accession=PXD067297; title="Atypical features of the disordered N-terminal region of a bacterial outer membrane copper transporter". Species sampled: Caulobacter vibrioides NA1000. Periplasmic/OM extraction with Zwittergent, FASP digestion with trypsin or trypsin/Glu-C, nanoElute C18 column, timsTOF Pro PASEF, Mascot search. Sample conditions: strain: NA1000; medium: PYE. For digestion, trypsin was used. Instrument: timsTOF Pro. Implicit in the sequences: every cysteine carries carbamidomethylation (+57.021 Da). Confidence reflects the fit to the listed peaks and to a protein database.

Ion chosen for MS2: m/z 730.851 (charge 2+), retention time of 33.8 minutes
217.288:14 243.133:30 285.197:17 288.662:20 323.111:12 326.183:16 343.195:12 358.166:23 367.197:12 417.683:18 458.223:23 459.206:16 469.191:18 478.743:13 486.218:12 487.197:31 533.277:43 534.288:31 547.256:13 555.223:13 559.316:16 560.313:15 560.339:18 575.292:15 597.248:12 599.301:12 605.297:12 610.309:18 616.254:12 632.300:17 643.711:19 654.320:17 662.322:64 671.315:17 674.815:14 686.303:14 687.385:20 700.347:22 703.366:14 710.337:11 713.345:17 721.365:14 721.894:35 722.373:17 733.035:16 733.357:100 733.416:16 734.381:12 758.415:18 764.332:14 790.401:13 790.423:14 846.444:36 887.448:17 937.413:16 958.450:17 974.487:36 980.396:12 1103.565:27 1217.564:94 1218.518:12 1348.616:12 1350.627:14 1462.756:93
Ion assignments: 533.277 y4, 662.322 y5 +E, 733.357 y6 +A, 846.444 y7 +I, 974.487 y8 +Q, 1103.565 y9 +E, 243.133 b2 +IE, 358.166 b3 +D, 487.197 b4 +E, 478.743 y8-H2O++, 469.191 b4-H2O, 597.248 b5-H2O, 710.337 b6-H2O, 486.218 int DEQI
Proposed peptide: IEDEQIAEWTAR
Conf.: secure
Elemental formula: C63H97N17O23
Share of listed intensity explained: 32%
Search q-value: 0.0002
Source protein: Methionine--tRNA ligase (metG, B8H5U4)
Location: 553-564
Measured neutral mass: 1459.687 Da
Order not shown by the fragments: I1-E2, W9-R12
Likely co-fragmented peptide: IETDLEAQLAAER (2+), giving 459.206 b4, 559.316 y5, 758.415 y7, 887.448 y8